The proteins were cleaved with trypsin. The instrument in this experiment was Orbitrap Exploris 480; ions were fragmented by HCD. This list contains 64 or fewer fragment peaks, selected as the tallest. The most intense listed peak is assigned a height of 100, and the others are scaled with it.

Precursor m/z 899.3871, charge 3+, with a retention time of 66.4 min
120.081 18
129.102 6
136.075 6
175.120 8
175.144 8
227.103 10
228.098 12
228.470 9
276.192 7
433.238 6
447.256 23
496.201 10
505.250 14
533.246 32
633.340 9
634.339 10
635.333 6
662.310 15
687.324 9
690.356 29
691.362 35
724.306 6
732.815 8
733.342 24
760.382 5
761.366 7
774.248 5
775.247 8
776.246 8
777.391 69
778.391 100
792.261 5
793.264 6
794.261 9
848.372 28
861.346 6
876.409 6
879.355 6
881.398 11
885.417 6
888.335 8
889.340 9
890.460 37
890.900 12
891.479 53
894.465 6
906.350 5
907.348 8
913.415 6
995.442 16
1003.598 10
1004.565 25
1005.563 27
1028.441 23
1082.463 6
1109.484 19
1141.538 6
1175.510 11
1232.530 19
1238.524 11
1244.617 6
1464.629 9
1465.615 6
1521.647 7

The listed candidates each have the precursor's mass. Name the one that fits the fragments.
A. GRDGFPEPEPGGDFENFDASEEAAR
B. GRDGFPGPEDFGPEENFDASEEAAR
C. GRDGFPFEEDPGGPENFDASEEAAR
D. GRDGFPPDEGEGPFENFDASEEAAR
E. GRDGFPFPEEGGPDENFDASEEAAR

The answer is B.

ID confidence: 0.99
Identified fragments:
* 120.081 = F immonium
* 175.120 = y1
* 496.201 = internal PGPED
* 505.250 = a5
* 533.246 = b5
* 662.310 = y6
* 687.324 = b7
* 724.306 = y13-17(2+)
* 732.815 = y13(2+)
* 733.342 = y7
* 848.372 = y8
* 885.417 = a9
* 913.415 = b9
* 995.442 = y9
* 1028.441 = b10
* 1082.463 = y20(2+)
* 1109.484 = y10
* 1175.510 = b11
* 1232.530 = b12
* 1238.524 = y11
* 1464.629 = y13
* 1521.647 = y14